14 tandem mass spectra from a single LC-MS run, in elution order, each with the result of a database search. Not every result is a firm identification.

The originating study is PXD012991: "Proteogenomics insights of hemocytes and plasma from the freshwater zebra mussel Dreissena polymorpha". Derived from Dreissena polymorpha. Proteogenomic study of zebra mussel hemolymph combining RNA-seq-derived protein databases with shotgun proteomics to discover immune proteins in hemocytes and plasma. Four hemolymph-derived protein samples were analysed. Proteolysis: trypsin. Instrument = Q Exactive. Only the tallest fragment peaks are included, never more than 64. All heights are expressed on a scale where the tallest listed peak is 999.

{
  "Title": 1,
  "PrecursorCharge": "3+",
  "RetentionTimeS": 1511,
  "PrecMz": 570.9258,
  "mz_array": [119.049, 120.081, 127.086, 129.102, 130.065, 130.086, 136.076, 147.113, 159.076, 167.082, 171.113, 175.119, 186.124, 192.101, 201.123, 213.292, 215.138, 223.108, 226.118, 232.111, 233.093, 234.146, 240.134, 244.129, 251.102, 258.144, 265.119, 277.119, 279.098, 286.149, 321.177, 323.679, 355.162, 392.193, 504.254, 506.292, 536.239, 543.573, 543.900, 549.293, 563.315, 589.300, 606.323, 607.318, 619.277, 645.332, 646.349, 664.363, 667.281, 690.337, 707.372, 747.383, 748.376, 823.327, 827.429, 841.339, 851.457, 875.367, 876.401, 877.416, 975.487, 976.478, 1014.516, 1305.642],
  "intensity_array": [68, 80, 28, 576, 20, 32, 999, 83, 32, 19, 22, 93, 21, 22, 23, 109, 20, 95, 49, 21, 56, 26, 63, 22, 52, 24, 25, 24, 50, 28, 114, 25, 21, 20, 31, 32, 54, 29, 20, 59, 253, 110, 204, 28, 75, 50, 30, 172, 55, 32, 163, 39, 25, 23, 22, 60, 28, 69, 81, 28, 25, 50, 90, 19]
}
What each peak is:
129.102 → y1-H2O
130.086 → y1-NH3
136.076 → imm(Y)
147.113 → y1
159.076 → int. TG
234.146 → y2
240.134 → int. KE-H2O
244.129 → int. DK
251.102 → a2
258.144 → int. KE
265.119 → int. YT
279.098 → b2
321.177 → y3
536.239 → b4
549.293 → y5
589.300 → y6-NH3
606.323 → y6
667.281 → b5
690.337 → y7-NH3
707.372 → y7
823.327 → b7-H2O
841.339 → b7
Best hit: YDKEMSSYTGGK(carb)SSK
Reliability: good
Mods: carbamylation on K12 | Theoretical neutral mass: 1709.7567 Da | Error: -0.6 ppm | Matched intensity: 58% | Backbone bonds with an ion: 10 of 14

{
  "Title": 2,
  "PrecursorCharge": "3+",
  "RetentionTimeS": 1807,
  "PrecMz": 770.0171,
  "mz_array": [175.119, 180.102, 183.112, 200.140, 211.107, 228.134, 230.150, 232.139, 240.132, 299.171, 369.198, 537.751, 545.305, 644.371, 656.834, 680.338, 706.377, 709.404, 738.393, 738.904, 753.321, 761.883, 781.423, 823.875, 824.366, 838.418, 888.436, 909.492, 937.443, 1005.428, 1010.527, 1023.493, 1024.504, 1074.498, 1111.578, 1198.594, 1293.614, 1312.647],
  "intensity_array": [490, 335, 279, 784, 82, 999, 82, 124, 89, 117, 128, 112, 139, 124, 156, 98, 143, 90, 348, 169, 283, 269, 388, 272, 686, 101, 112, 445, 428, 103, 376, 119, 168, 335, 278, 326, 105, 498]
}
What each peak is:
175.119 → y1
200.140 → a2
211.107 → b2-NH3
228.134 → b2
299.171 → b3
369.198 → y3
537.751 → y9++
680.338 → y12++
753.321 → y6
823.875 → y15++
824.366 → y7
937.443 → y8
1074.498 → y9
Best hit: INATNM(ox)GDDTALHLAC(cam)SHGHR isolated at M+1
Reliability: good
Alternatives: INATN(deam)M(ox)GDDTALHLAC(cam)SHGHR - speculative
Mods: oxidation on M6 and carbamidomethylation on C16 | Theoretical neutral mass: 2306.0280 Da | Matched intensity: 47% | Backbone bonds with an ion: 10 of 20 | Species: Dreissena polymorpha

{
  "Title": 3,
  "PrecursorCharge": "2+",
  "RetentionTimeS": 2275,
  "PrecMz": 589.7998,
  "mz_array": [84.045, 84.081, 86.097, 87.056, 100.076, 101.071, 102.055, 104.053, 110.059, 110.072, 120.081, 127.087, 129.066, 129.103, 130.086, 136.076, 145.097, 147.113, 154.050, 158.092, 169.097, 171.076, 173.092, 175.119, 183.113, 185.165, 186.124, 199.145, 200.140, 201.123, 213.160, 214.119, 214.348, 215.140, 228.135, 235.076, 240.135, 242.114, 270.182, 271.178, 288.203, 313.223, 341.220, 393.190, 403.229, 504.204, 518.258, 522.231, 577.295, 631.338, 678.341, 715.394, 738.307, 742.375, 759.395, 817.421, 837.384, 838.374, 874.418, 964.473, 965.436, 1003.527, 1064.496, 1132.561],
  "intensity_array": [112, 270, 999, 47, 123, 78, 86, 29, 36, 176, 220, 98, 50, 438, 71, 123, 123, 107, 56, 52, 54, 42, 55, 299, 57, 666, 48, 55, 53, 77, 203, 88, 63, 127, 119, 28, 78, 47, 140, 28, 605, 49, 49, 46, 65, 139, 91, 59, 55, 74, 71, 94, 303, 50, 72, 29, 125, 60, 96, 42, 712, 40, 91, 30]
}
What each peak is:
84.045 → imm(E-H2O)
86.097 → imm(L/I)
101.071 → int. GA-CO
102.055 → imm(E)
104.053 → imm(M)
129.066 → int. GA
158.092 → y1-NH3
175.119 → y1
185.165 → a2
213.160 → b2
228.135 → int. VGA
270.182 → b3
313.223 → a4
341.220 → b4
393.190 → y3
522.231 → y4
738.307 → y6
837.384 → y7
965.436 → y9
1064.496 → y10
Best hit: IVGAVSEEMSR isolated at M+1
Reliability: firm
Mods: none | Theoretical neutral mass: 1176.5809 Da | Matched intensity: 49% | Backbone bonds with an ion: 8 of 10 | Species: Dreissena polymorpha

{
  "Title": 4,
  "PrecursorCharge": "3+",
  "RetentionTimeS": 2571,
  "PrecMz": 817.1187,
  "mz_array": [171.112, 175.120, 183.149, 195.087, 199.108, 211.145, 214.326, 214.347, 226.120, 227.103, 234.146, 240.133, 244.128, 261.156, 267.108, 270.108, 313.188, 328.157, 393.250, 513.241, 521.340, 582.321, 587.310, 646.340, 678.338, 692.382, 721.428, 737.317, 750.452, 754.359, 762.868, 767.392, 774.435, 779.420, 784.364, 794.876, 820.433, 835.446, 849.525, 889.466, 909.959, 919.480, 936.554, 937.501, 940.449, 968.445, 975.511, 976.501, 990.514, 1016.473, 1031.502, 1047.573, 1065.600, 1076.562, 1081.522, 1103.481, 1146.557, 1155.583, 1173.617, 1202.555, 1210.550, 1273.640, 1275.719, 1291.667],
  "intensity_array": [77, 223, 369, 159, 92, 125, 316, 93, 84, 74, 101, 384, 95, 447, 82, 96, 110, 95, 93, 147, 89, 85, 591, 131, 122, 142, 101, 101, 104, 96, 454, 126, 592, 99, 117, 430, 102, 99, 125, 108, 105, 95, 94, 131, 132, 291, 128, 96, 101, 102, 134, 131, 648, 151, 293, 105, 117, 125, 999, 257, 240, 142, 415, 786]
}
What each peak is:
234.146 → y2
313.188 → int. PSK
393.250 → int. PPVV
521.340 → b5
587.310 → y11++
692.382 → y13++
750.452 → b7
774.435 → y7
849.525 → b8
936.554 → b9
975.511 → y9
1047.573 → b10-H2O
1065.600 → b10
1076.562 → y10
1173.617 → y11
1275.719 → b12
Best hit: KPPVVQTVSEPLPTSNPSKDLSK isolated at M+1
Reliability: good
Mods: none | Theoretical neutral mass: 2447.3272 Da | Matched intensity: 35% | Backbone bonds with an ion: 10 of 22 | Species: Dreissena polymorpha

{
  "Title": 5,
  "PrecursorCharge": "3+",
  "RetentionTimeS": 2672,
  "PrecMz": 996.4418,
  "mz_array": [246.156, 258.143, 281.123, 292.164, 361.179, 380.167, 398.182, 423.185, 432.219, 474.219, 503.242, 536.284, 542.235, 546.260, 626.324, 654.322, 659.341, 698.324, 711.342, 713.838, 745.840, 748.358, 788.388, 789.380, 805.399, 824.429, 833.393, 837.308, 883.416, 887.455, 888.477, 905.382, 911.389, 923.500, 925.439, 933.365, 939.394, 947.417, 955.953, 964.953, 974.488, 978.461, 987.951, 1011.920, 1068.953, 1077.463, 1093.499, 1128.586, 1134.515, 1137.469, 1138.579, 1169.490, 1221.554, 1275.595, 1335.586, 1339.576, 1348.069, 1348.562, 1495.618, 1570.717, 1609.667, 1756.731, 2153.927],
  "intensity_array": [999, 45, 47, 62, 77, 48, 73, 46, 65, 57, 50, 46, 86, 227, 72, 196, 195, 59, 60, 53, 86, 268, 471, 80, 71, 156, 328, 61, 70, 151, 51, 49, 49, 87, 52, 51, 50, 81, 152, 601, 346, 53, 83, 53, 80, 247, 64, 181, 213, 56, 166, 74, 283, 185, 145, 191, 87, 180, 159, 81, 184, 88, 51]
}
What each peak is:
246.156 → y2
292.164 → b2
361.179 → y3
398.182 → int. HPY
432.219 → y4
546.260 → y5
659.341 → y6
788.388 → y7
805.399 → a7
833.393 → b7
887.455 → y8
974.488 → y9
1068.953 → y18-NH3++
1077.463 → y18++
1093.499 → b9
1134.515 → y10
1137.469 → y19-NH3++
1221.554 → y11
1335.586 → y12
1339.576 → y23-NH3++
1348.069 → y23++
1348.562 → y23++ isotope
1495.618 → y13
1609.667 → y14
1756.731 → y15
2153.927 → y18
Best hit: YKGEAFHPYHFNC(cam)NSC(cam)SVELNADAR isolated at M+1
Reliability: firm
Mods: carbamidomethylation on C13 and carbamidomethylation on C16 | Theoretical neutral mass: 2985.2923 Da | Matched intensity: 58% | Backbone bonds with an ion: 17 of 24 | Species: Dreissena polymorpha

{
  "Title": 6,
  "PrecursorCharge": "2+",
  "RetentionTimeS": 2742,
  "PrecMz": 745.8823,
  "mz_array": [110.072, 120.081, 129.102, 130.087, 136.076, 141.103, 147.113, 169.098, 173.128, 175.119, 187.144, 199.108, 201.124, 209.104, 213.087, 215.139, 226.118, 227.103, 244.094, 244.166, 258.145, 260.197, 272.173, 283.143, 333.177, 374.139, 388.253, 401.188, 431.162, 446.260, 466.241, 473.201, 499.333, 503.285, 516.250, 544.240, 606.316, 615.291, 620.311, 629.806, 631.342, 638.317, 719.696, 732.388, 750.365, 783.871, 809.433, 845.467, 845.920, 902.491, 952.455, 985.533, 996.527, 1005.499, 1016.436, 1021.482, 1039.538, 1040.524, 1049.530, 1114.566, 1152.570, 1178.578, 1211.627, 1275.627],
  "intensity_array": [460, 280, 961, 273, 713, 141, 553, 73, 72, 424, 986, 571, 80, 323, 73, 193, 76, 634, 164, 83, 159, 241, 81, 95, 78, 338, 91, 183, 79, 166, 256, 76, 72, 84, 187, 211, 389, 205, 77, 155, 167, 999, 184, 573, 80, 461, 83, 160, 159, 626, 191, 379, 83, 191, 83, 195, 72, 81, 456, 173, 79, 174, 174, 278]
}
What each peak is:
129.102 → y1-H2O
130.087 → y1-NH3
147.113 → y1
187.144 → a2
215.139 → b2
260.197 → y2
374.139 → int. PEM(ox)
388.253 → y3
431.162 → int. PEM(ox)G
473.201 → int. TQDQ
503.285 → y4
544.240 → int. PEM(ox)GL
606.316 → y11-CH4SO++
629.806 → y11-NH3++
631.342 → y5
638.317 → y11++
732.388 → y6
845.467 → y7
902.491 → y8
985.533 → y9-CH4SO
1049.530 → y9
1178.578 → y10
1211.627 → y11-CH4SO
1275.627 → y11
Best hit: TLPEM(ox)GLTQDQIK isolated at M+1
Reliability: firm
Mods: oxidation on M5 | Theoretical neutral mass: 1488.7494 Da | Matched intensity: 52% | Backbone bonds with an ion: 11 of 12 | Species: Dreissena polymorpha

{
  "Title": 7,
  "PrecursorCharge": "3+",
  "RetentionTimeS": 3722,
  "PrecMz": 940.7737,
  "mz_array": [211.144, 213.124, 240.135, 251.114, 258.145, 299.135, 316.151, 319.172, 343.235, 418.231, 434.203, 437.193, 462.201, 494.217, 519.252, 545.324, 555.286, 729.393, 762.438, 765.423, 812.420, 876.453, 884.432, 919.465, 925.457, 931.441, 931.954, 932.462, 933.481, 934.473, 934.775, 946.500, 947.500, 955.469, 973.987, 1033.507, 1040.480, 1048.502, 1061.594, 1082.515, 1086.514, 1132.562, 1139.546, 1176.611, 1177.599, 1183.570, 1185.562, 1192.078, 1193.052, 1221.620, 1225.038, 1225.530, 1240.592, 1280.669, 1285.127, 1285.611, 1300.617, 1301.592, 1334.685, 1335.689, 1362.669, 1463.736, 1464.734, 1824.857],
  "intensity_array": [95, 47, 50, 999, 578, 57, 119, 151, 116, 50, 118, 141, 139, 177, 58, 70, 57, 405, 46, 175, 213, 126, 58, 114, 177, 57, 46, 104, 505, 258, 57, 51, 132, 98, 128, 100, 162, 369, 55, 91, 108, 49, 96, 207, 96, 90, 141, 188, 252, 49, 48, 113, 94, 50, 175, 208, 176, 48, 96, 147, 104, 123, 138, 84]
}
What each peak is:
240.135 → b3-H2O
258.145 → b3
418.231 → y4
555.286 → y5
765.423 → y7
925.457 → y8
934.775 → prec-NH3+++
1040.480 → y9
1139.546 → y10
1225.038 → y21++
1225.530 → y21++ isotope
1240.592 → y11
1285.611 → b12-H2O
1301.592 → b23++
Best hit: SGLIPSNYVEENM(ox)ETVDC(cam)PLHEAAK isolated at M+1
Reliability: fair
Alternatives: SGLIPSN(deam)YVEENM(ox)ETVDC(cam)PLHEAAK - speculative
Species: Dreissena polymorpha

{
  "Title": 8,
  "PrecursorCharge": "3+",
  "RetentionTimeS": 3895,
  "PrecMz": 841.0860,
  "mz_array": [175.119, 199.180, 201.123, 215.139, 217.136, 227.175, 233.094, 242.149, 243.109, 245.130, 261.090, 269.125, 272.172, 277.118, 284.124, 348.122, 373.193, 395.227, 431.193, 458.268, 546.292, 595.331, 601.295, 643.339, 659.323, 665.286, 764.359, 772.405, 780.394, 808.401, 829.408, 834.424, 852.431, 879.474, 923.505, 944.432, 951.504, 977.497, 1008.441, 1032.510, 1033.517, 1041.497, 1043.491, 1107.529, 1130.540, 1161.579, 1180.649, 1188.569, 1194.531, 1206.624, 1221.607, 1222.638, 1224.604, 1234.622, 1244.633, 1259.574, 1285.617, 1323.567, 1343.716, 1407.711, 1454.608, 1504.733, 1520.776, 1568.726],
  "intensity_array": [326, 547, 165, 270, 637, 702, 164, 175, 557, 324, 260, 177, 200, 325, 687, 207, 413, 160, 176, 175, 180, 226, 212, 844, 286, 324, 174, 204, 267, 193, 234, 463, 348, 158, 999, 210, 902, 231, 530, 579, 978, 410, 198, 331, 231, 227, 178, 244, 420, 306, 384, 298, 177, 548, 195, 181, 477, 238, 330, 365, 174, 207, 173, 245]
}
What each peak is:
175.119 → y1
243.109 → b3
458.268 → y4-CH4SO
595.331 → y5-CH4SO
659.323 → y5
772.405 → y6
829.408 → y14++
1130.540 → y20-H2O++
1244.633 → y11
1259.574 → b12-NH3
1407.711 → y12
1520.776 → y13
Best hit: GNAAFETATHIYGSTNLIHM(ox)ISR isolated at M+1
Reliability: good
Mods: oxidation on M20 | Theoretical neutral mass: 2519.2227 Da | Matched intensity: 15% | Backbone bonds with an ion: 8 of 22 | Species: Dreissena polymorpha

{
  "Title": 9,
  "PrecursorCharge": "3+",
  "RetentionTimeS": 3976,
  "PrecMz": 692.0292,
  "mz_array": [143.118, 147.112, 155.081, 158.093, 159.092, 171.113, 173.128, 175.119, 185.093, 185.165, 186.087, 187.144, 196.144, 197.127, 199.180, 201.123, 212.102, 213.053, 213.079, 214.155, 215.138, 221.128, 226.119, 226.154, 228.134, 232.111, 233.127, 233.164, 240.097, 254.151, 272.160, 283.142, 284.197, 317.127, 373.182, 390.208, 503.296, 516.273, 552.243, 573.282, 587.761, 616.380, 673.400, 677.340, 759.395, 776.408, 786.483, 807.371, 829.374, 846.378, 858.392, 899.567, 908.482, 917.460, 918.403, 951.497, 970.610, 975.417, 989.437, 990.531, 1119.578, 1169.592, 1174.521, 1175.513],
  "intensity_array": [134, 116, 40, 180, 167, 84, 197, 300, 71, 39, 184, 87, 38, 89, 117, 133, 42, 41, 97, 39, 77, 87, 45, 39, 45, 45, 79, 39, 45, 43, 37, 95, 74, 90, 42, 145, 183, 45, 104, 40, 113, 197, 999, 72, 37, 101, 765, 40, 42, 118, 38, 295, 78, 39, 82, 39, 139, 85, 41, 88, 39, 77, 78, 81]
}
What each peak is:
143.118 → int. IG-CO
158.093 → a2
171.113 → int. IG
173.128 → int. IS-CO
175.119 → y1
186.087 → b2
201.123 → int. IS
284.197 → int. IIG
317.127 → b3
373.182 → y3-NH3
390.208 → y3
503.296 → y4
552.243 → b11++
573.282 → b6
587.761 → b12++
616.380 → y5
673.400 → y6
786.483 → y7
846.378 → b9
899.567 → y8
970.610 → y9
975.417 → b10
1174.521 → b12
Best hit: NAMKGAGTDEQAIIGIISQR isolated at M+1
Reliability: firm
Mods: none | Theoretical neutral mass: 2072.0684 Da | Matched intensity: 64% | Backbone bonds with an ion: 13 of 19 | Species: Dreissena polymorpha

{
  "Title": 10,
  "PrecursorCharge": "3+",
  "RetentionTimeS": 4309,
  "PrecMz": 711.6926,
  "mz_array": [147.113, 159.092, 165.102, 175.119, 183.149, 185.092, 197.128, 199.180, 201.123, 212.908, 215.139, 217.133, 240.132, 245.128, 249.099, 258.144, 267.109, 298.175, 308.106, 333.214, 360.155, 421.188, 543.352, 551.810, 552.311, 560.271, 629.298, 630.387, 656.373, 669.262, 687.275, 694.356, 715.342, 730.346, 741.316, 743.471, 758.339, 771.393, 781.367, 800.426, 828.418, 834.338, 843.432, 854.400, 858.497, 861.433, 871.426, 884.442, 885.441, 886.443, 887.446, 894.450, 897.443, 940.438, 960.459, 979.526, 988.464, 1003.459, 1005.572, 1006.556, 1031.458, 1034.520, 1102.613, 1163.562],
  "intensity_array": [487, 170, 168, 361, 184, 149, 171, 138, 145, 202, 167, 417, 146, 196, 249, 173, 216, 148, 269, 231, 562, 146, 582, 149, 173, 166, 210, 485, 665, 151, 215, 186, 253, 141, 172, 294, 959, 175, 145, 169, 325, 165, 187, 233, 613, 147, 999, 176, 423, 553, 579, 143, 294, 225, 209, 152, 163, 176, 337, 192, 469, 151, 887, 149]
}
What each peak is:
147.113 → y1
215.139 → y4-NH3++
298.175 → int. ISP
333.214 → y3
360.155 → int. PFD
543.352 → y5
551.810 → y10++
552.311 → y10++ isotope
560.271 → int. PFDIS
629.298 → b5
630.387 → y6
730.346 → a6
741.316 → b6-NH3
743.471 → y7
758.339 → b6
843.432 → a7
854.400 → b7-NH3
858.497 → y8
871.426 → b7
1003.459 → a8
1005.572 → y9
1031.458 → b8
1102.613 → y10
Best hit: K(carb)ARDDELC(cam)PFDISPISVK
Reliability: good
Mods: carbamylation on K1 and carbamidomethylation on C8 | Theoretical neutral mass: 2132.0572 Da | Error: -0.6 ppm | Matched intensity: 48% | Backbone bonds with an ion: 11 of 17 | Species: Dreissena polymorpha

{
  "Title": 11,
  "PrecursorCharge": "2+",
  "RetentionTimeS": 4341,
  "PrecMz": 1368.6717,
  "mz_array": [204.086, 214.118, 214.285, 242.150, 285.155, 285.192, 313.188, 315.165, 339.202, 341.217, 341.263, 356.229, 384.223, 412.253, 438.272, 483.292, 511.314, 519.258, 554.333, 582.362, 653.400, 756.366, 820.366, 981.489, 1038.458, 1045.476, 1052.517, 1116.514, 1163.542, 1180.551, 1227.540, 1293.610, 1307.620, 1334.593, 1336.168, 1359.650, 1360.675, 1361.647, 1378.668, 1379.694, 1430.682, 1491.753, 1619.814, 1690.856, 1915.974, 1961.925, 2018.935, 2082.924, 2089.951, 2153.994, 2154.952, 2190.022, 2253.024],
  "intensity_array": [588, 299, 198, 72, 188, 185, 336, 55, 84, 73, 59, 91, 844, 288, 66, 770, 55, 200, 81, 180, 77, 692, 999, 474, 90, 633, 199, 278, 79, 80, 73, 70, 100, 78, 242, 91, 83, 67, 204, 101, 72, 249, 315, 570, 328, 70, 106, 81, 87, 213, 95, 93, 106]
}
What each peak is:
214.118 → b3
242.150 → int. LQ
285.192 → a4
313.188 → b4
315.165 → y3-H2O
341.217 → int. AVAV
356.229 → a5
384.223 → b5
483.292 → b6
519.258 → y4
582.362 → b7
653.400 → b8
756.366 → y7-CH4SO
820.366 → y7
1045.476 → y9
1052.517 → y10-CH4SO
1116.514 → y10
1227.540 → y11-NH3
1336.168 → prec-CH4SO++
1359.650 → prec-NH3++
1360.675 → b14-H2O
1378.668 → b14
1491.753 → b15
1619.814 → b16
1690.856 → b17
1915.974 → b19
1961.925 → y17-CH4SO
2018.935 → y18-CH4SO
2082.924 → y18
2153.994 → y19
2253.024 → y20
Best hit: AAAVAVVAGDEWTHLQAPQPGM(ox)WEGK isolated at M+1
Reliability: fair
Alternatives: AAAVAVVAGDEWTHLQAPQP(ox)GMWEGK isolated at M+1 - speculative
Species: Dreissena polymorpha

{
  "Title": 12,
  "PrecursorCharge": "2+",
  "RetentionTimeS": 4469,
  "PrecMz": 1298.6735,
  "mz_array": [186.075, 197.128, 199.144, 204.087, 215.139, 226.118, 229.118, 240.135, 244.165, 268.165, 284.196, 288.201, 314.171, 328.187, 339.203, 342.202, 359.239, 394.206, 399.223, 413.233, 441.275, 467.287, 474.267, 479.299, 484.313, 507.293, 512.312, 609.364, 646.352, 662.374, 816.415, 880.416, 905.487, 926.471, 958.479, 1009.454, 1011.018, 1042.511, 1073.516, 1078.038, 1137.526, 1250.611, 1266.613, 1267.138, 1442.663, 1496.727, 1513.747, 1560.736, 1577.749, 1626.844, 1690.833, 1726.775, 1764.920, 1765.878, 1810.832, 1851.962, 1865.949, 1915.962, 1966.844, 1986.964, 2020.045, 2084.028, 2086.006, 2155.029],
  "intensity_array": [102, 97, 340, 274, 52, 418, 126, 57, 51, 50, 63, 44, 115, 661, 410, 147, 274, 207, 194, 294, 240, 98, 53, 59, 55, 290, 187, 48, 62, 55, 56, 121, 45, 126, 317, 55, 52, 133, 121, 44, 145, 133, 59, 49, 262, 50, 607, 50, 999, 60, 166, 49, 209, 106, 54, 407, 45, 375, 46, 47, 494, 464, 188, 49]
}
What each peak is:
199.144 → b2
226.118 → int. PQ
229.118 → int. VE
240.135 → int. APA
288.201 → y2
314.171 → int. EIA
328.187 → b3
339.203 → int. PQL
342.202 → int. VEI
359.239 → y3
394.206 → int. PAPQ
441.275 → b4
474.267 → y4
484.313 → a5
507.293 → int. PAPQL
512.312 → b5
609.364 → b6
646.352 → y6
880.416 → y8
926.471 → y17-CH4SO++
958.479 → y17++
1009.454 → y9
1042.511 → y19++
1073.516 → y10-CH4SO
1078.038 → y20++
1137.526 → y10
1250.611 → y11
1513.747 → y14-CH4SO
1560.736 → y14-NH3
1577.749 → y14
1626.844 → y15-CH4SO
1690.833 → y15
1915.962 → y17
1986.964 → y18
2020.045 → y19-CH4SO
2084.028 → y19
2155.029 → y20
Best hit: VVEIAPAPQLPTEIQESM(ox)TADAIR isolated at M+1
Reliability: firm
Mods: oxidation on M18 | Theoretical neutral mass: 2594.3262 Da | Matched intensity: 73% | Backbone bonds with an ion: 16 of 23 | Species: Dreissena polymorpha

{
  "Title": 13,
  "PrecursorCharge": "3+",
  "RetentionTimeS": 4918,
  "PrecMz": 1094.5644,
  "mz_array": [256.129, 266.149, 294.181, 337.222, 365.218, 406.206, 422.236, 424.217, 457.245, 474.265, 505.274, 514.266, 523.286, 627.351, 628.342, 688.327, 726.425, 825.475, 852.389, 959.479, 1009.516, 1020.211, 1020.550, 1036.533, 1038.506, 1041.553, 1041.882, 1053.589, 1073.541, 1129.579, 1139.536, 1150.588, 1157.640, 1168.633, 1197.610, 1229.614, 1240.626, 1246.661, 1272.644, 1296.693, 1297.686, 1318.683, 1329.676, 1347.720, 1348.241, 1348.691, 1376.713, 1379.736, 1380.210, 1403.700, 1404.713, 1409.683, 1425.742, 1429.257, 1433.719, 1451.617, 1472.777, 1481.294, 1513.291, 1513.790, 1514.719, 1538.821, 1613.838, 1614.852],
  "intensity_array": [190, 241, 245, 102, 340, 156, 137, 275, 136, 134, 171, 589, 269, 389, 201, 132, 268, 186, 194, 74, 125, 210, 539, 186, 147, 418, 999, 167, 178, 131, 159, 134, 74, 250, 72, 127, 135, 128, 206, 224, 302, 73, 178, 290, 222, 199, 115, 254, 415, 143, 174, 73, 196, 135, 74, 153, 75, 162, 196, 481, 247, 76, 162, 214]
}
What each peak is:
256.129 → b3
266.149 → int. PPA
294.181 → y2
365.218 → int. PPAV
406.206 → b5-H2O
424.217 → b5
457.245 → y3
505.274 → b6-H2O
514.266 → y4
523.286 → b6
627.351 → y5
726.425 → y6
825.475 → y7
1041.882 → y28+++
1053.589 → y9
1129.579 → y19++
1168.633 → y10
1229.614 → y21++
1297.686 → y23-CH4SO++
1329.676 → y23++
1380.210 → y24++
1404.713 → b27-NH3++
1425.742 → y12
1513.790 → y27++
1538.821 → y13
Best hit: TGPPAVTLSTVEEAN(deam)KM(ox)IEKDEVVVIGYFK
Reliability: fair

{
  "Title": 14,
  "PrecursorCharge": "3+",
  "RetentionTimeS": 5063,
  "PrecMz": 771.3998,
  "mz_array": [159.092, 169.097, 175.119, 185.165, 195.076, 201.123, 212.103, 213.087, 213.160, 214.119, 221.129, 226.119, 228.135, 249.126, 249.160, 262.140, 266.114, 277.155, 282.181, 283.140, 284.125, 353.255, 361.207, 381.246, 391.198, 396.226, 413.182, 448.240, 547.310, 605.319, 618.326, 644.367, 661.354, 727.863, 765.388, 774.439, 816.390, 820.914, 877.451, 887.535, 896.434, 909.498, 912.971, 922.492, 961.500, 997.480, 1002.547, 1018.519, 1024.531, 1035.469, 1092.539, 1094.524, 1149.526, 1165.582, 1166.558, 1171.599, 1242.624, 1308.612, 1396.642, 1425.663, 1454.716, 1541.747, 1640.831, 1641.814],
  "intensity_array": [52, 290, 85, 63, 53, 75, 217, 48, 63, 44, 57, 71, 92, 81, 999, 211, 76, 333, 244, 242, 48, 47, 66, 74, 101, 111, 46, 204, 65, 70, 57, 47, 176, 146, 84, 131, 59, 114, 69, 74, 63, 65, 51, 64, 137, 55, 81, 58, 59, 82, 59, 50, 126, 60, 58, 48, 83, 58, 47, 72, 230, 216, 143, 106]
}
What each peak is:
169.097 → int. PA
185.165 → int. IV-CO
212.103 → int. NP
213.087 → int. PD
213.160 → int. IV
214.119 → int. NV
228.135 → int. IN
249.160 → a2
262.140 → y2
277.155 → b2
282.181 → int. PAI
283.140 → int. NPA
284.125 → int. PDA
361.207 → y3
391.198 → b3
396.226 → int. INPA
448.240 → y4
547.310 → y5
661.354 → y6
727.863 → y13++
765.388 → prec-H2O+++
774.439 → y7
820.914 → y15++
877.451 → y16++
912.971 → y17++
961.500 → y18++
1018.519 → y19++
1024.531 → y9
1171.599 → y10
1242.624 → y11
1425.663 → b13
1454.716 → y13
1541.747 → y14
1640.831 → y15
Best hit: YINPAIVSPDAFDIINVSVDK + a sodium ion in place of a proton (+21.982 Da) (site open)
Reliability: good
Species: Dreissena polymorpha